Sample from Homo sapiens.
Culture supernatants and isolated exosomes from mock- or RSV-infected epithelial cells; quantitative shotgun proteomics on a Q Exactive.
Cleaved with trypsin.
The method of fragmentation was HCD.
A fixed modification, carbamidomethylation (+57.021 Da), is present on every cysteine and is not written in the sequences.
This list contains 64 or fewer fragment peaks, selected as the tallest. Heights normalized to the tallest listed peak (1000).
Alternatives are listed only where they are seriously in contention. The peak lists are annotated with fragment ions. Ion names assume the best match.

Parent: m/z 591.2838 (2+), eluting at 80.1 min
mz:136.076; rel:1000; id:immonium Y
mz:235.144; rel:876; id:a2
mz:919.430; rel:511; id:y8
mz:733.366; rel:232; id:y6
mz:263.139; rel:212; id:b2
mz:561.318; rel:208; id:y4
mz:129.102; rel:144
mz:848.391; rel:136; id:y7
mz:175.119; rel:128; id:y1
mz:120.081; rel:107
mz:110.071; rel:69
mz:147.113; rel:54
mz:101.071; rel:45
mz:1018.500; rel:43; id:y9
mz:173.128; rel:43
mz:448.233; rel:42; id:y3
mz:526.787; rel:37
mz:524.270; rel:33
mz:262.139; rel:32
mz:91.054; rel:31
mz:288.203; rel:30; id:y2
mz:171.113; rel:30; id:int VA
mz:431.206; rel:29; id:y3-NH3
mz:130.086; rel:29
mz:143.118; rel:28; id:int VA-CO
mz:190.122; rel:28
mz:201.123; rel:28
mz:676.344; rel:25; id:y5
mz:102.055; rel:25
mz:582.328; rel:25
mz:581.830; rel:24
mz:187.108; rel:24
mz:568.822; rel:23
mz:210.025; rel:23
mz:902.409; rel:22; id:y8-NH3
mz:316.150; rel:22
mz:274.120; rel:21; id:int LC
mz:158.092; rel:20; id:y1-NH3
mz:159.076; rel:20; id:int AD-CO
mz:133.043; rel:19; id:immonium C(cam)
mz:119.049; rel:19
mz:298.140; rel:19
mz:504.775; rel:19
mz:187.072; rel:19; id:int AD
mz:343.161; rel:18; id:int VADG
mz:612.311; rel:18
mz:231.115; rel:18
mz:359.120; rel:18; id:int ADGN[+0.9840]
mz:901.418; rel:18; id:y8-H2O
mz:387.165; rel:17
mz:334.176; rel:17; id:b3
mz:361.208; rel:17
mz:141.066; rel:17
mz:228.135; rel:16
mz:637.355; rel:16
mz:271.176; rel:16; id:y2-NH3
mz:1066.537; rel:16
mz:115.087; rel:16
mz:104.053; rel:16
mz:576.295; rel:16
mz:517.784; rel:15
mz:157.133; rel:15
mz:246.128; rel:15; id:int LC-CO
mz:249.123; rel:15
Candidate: YVADGN[+0.9840]LCLR (high)
Modifications: deamidation on N6 | Formula: C50H80N14O17S | Monoisotopic mass: 1180.5547 Da | Explained intensity: 77% | Organism: Homo sapiens | Neutral mass: 1180.553 Da | Stretches of unproven order: none